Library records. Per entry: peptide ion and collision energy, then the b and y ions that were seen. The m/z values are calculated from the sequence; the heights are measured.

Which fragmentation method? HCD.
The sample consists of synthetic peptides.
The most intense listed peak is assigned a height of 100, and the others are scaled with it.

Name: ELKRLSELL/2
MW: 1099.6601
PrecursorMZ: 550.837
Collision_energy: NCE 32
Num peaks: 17
132.102 48 y1
243.134 13 b2
245.186 43 y2
364.227 7 b6^2
374.229 3 y3
428.748 14 b7^2
429.774 9 y7^2
485.290 34 b8^2
486.316 11 y8^2
527.330 11 b4
640.414 11 b5
727.446 43 b6
730.446 23 y6
856.489 100 b7
858.541 46 y7
969.573 39 b8
971.625 4 y8

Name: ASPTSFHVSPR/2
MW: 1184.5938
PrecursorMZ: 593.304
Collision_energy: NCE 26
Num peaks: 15
159.076 3 b2
272.172 2 y2
359.204 7 y3
415.219 3 y7^2
458.272 4 y4
465.743 2 y8^2
514.270 100 y9^2
557.786 11 y10^2
595.331 7 y5
728.336 1 b7
742.399 4 y6
827.405 2 b8
829.432 4 y7
930.479 3 y8
1027.532 4 y9

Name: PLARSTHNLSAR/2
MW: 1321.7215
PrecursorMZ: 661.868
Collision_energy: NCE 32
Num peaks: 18
175.119 100 y1
211.144 22 b2
438.282 22 b4
439.236 58 b8^2
446.272 10 y4
495.778 24 b9^2
539.294 26 b10^2
556.800 15 y10^2
574.812 18 b11^2
613.342 9 y11^2
697.374 22 y6
763.421 13 b7
798.422 11 y7
877.464 12 b8
885.454 48 y8
990.548 15 b9
1077.580 9 b10
1148.617 19 b11

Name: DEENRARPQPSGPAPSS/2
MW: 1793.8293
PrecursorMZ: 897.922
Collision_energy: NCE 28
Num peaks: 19
245.077 1 b2
290.135 15 y3
458.225 2 y5
515.246 3 y6
640.803 4 b11^2
644.263 4 b5
654.344 1 y13^2
669.313 4 b12^2
699.331 11 y8
711.366 39 y14^2
715.301 2 b6
753.358 8 b14^2
775.887 26 y15^2
840.408 100 y16^2
845.401 10 b16^2
871.402 8 b7
924.442 13 y10
1096.513 3 b9
1151.580 3 y12